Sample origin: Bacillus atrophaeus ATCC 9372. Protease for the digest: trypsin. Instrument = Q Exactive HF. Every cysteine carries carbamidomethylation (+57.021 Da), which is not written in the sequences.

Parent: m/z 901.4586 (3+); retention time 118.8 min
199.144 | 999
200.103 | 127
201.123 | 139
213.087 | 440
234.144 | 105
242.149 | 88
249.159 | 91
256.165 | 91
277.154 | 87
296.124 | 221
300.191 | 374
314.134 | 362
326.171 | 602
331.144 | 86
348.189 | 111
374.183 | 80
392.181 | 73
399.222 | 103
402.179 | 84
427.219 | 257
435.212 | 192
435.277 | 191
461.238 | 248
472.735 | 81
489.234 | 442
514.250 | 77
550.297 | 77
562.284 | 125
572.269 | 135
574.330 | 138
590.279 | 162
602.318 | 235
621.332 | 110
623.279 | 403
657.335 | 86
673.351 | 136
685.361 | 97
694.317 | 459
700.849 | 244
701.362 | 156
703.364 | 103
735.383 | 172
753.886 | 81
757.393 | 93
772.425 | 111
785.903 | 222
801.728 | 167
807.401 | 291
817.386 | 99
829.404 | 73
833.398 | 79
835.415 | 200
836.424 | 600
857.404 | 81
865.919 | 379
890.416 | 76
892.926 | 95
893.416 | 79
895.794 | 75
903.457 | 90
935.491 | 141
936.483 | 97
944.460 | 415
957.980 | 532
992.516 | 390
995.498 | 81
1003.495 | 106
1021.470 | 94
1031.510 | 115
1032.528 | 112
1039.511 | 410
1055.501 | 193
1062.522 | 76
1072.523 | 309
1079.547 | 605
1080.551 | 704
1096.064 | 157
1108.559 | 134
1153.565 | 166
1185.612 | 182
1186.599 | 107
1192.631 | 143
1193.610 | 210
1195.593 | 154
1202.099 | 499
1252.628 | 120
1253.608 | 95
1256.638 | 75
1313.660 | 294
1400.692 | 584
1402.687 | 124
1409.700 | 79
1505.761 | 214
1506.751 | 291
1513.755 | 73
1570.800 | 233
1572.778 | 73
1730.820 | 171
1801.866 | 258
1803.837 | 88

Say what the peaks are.
- y2 +SK, 234.144
- y3 +N, 348.189
- y6 +GMS, 623.279
- y7 +A, 694.317
- y8 +L, 807.401
- y9 +H, 944.460
- y9++, 472.735
- y10 +Q, 1072.523
- y11 +I, 1185.612
- y12 +A, 1256.638
- y13 +G, 1313.660
- y13++, 657.335
- y14 +S, 1400.692
- y14++, 700.849
- y15++ +I, 757.393
- y16 +G, 1570.800
- y16++, 785.903
- y17 +C, 1730.820
- y17++, 865.919
- y18 +A, 1801.866
- y19++ +I, 957.980
- y20++ +Y, 1039.511
- y22++ +DL, 1153.565
- y23++ +P, 1202.099
- y23+++, 801.728
- y24+++ +T, 835.415
- b2 +VV, 199.144
- b3 +T, 300.191
- y10-NH3, 1055.501
- y17-NH3++, 857.404
- y18-NH3++, 892.926
- internal VT, 201.123
- internal PD, 213.087
- internal IQ, 242.149
- internal LY-CO, 249.159
- internal LY, 277.154
- internal TPD-H2O, 296.124
- internal TPD, 314.134
- internal PDL, 326.171
- internal CGI, 331.144
- internal DLY, 392.181
- internal IACG, 402.179
- internal TPDL, 427.219
- internal PDLY, 489.234
- internal PDLYI, 602.318
- internal PDLYIA, 673.351

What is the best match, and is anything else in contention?
VVTPDLYIACGISGAIQHLAGMSNSK, 99%